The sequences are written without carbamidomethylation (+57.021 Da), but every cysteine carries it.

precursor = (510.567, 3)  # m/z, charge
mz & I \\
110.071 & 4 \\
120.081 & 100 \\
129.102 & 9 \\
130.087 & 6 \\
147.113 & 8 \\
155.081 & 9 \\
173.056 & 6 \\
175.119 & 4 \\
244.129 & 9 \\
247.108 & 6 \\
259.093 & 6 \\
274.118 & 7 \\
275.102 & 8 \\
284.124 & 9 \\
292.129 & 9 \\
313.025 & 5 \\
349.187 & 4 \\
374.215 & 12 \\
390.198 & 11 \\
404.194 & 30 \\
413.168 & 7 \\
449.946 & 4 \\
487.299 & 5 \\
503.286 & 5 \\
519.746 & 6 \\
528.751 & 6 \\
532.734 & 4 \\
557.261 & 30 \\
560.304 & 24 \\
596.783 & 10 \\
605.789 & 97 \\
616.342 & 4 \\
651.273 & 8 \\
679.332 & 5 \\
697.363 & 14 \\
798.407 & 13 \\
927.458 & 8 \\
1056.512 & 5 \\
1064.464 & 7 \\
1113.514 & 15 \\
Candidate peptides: {"N[Deamidated]GFPGEETHGLGGEK": 0.99}
Modifications: deamidation on N1
Monoisotopic mass: 1528.6794 Da
Cleavages seen: 11 of 14
Protein match: Testis-specific Y-encoded-like protein 6 (TSPYL6, Q8N831)
Location: 113-127
Measured neutral mass: 1528.679 Da
Order taken from the database: N1-G2, G12-E14
Fragment ions: 110.071: imm H | 120.081: imm F | 129.102: y1-H2O | 130.087: y1-NH3 | 147.113: y1 | 155.081: internal PG | 173.056: b2 | 259.093: internal EE | 284.124: internal PGE | 292.129: a3 | 349.187: y7++ | 390.198: y4 | 404.194: y12+++ | 413.168: internal PGEE | 503.286: y5 | 519.746: y10-H2O++ | 528.751: y10++ | 557.261: y11++ | 560.304: y6 | 596.783: y12-H2O++ | 605.789: y12++ | 651.273: internal PGEETH | 697.363: y7 | 798.407: y8 | 927.458: y9 | 1113.514: y11

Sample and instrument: Taxonomy: Homo sapiens. The peptides result from digestion with trypsin. The fragments were produced by HCD.